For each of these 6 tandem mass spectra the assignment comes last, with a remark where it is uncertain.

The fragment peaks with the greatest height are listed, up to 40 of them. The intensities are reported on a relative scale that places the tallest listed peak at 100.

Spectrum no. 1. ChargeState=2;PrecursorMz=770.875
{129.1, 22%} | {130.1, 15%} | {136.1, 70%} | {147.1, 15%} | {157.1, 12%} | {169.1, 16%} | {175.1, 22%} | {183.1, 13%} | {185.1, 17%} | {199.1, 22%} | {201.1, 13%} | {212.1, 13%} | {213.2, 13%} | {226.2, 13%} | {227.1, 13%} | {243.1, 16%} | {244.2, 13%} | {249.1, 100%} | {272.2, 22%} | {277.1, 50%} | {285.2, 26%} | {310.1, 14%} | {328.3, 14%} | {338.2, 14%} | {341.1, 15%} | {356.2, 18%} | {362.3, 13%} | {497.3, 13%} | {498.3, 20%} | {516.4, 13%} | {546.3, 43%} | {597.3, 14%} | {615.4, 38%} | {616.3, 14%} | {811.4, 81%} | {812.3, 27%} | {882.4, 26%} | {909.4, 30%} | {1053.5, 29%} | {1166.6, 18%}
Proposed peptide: YLLGNAPVS[+79.9663]PSSQK 0.95
Intensity explained: 51%
Protein: Telomeric repeat-binding factor 2-interacting protein 1 (Terf2ip, Q91VL8)
Measured neutral mass: 1539.735 Da
Fragment matches: 129.1 [y1-H2O], 147.1 [y1], 249.1 [a2], 277.1 [b2], 362.3 [a3 or y3], 546.3 [y5], 615.4 [y6-H3PO4 or b6-NH3], 811.4 [y8-H3PO4], 812.3 [y7], 882.4 [y9-H3PO4], 909.4 [y8], 1053.5 [y11-H3PO4], 1166.6 [y12-H3PO4]

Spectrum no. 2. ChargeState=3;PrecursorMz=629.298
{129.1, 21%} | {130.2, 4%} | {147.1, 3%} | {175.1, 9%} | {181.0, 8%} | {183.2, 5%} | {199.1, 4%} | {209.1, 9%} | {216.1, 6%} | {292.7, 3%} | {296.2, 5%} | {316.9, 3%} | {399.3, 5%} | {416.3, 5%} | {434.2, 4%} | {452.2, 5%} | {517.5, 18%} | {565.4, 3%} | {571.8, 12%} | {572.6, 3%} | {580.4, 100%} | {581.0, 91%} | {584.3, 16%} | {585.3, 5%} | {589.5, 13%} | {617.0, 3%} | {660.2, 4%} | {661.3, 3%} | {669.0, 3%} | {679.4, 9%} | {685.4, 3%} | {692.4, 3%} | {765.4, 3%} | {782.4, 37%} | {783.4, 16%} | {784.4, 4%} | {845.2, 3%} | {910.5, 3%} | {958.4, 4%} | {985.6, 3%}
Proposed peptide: HASSS[+79.9663]PESLKPTPAPGSR 0.55; or HASS[+79.9663]SPESLKPTPAPGSR 0.30; or HASSSPES[+79.9663]LKPTPAPGSR 0.05
Protein: Serine/arginine repetitive matrix protein 2 (Srrm2, Q8BTI8)
Measured neutral mass: 1884.872 Da
Fragment matches for the first candidate: 175.1 [y1], 181.0 [a2], 209.1 [b2], 292.7 [y6^2], 296.2 [b3], 399.3 [y4-NH3], 416.3 [y4], 452.2 [b5-H3PO4], 517.5 [b15-H2O^3], 584.3 [y6], 585.3 [y6 isotope], 669.0 [y13^2], 685.4 [y7], 782.4 [y8], 783.4 [y8 isotope], 845.2 [b8-H2O], 910.5 [y9], 958.4 [b9-H2O]

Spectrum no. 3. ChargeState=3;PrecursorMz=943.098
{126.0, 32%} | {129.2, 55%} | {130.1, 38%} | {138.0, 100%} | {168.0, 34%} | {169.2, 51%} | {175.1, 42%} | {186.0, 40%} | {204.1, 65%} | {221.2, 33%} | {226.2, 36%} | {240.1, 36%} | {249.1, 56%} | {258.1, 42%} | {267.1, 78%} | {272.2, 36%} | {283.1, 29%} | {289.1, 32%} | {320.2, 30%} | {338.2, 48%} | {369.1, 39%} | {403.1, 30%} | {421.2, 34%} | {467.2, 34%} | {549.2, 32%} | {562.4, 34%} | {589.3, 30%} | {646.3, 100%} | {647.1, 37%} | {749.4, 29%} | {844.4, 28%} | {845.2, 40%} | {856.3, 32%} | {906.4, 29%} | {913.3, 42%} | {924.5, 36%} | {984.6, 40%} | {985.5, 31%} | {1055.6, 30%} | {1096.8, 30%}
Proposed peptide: none found
Measured neutral mass: 2826.272 Da

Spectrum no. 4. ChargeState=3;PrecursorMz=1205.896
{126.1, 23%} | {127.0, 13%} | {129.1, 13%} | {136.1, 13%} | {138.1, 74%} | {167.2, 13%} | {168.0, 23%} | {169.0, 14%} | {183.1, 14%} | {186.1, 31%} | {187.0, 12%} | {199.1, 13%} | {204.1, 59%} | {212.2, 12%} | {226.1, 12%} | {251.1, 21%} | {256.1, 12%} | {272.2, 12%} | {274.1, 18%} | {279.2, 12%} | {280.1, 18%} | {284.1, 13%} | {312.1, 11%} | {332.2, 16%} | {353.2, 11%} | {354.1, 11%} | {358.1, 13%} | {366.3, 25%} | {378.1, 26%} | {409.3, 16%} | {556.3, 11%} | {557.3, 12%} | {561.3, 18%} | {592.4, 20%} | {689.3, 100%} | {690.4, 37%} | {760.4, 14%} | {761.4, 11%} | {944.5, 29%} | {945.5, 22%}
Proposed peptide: no reliable match
Measured neutral mass: 3614.666 Da

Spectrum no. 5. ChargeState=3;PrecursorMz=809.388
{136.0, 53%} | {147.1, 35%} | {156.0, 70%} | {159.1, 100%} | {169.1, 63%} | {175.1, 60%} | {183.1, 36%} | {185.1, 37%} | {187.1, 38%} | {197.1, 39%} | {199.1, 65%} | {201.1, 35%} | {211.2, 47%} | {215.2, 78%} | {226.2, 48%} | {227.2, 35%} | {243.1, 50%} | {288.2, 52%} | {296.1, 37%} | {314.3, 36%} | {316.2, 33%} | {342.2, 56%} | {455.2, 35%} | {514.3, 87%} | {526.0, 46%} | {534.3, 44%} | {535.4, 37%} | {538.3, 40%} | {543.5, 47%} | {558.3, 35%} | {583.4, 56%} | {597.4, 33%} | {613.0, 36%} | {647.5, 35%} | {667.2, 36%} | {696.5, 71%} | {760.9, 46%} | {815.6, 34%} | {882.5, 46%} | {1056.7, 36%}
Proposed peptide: no peptide assigned
Measured neutral mass: 2425.142 Da

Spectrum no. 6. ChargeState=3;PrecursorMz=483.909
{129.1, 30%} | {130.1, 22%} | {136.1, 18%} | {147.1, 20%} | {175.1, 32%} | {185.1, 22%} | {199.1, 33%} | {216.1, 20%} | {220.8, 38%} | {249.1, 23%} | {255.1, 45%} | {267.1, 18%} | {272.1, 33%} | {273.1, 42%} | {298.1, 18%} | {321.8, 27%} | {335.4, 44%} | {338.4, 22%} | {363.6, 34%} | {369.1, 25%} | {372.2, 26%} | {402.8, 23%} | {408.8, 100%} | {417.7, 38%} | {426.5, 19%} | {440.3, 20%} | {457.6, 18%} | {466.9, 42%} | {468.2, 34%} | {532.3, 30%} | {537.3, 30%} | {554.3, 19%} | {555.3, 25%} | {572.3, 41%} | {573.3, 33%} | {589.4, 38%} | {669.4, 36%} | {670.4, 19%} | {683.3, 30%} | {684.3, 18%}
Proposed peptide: DRPVSQPSLVGS[+79.9663]K 0.95; or DRPVSQPS[+79.9663]LVGSK 0.05
Intensity explained: 33%
Protein: Serine/threonine-protein kinase WNK1 (Wnk1, P83741)
Measured neutral mass: 1448.705 Da
Fragment matches for the first candidate: 129.1 [y1-H2O], 147.1 [y1], 185.1 [b3^2], 216.1 [y2-H3PO4], 272.1 [b2], 273.1 [y3-H3PO4], 335.4 [y6^2 or y7-H3PO4^2], 369.1 [b3], 372.2 [y4-H3PO4], 440.3 [a4], 468.2 [b4], 537.3 [b5-H2O], 555.3 [b5], 683.3 [b6]

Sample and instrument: Origin (species): Mus musculus. The instrument in this experiment was Orbitrap Fusion Lumos. MS2 resolution: low (0.5 m/z tolerance).